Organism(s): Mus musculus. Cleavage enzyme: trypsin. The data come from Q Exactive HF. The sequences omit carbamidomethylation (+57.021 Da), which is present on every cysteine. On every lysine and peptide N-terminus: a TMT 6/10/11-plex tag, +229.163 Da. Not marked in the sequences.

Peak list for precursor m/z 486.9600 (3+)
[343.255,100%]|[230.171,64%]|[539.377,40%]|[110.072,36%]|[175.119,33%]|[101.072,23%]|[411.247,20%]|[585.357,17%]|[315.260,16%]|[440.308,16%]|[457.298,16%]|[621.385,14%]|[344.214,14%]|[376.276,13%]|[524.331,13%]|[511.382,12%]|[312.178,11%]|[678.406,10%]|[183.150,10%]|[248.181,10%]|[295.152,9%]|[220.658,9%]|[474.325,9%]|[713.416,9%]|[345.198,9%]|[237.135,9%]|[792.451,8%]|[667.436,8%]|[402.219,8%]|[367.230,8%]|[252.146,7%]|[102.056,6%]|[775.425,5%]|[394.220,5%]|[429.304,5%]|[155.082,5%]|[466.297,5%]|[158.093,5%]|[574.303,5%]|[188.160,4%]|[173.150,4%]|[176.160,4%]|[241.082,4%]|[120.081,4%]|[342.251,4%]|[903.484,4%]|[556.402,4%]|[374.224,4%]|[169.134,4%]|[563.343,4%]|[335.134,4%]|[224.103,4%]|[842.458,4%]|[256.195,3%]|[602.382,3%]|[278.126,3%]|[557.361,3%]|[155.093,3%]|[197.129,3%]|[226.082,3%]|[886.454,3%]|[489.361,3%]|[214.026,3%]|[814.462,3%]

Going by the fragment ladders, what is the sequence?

A neutral mass of 1457.858 Da follows from the precursor at m/z 486.9600 with charge 3+.

The y ladder begins at 19.018 (water plus a proton) and is read from the C-terminus:
y1 175.119: +156.101 = R
y2 312.178: +137.059 = H
y3 411.247: +99.069 = V
y4 524.331: +113.084 = L/I
y5 621.385: +97.054 = P
y6 678.406: +57.021 = G
y7 792.451: +114.045 = N
Final y -> MH+: 666.41 = an unassigned stretch

b series, read from the N-terminus, beginning at a proton (1.007):
b1 343.255: +342.248 = L/I with the terminal +229.16
b2 440.308: +97.053 = P
b3 539.377: +99.069 = V
b4 667.436: +128.059 = Q

The matching sequence is LPVQNGPIVHR, which has a calculated mass of 1457.867 Da. The ladders do not distinguish L from I.

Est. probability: 0.90
Fragment matches: [(175.119, "y1"), (312.178, "y2"), (411.247, "y3"), (524.331, "y4"), (621.385, "y5"), (678.406, "y6"), (792.451, "y7"), (343.255, "b1"), (440.308, "b2"), (539.377, "b3"), (667.436, "b4"), (158.093, "y1-NH3"), (295.152, "y2-NH3"), (394.220, "y3-NH3"), (775.425, "y7-NH3"), (903.484, "y8-NH3"), (315.260, "a1"), (511.382, "a3"), (155.082, "internal GP"), (169.134, "internal PV-CO"), (197.129, "internal PV"), (237.135, "internal VH"), (101.072, "imm Q"), (110.072, "imm H"), (230.171, "tag ion")]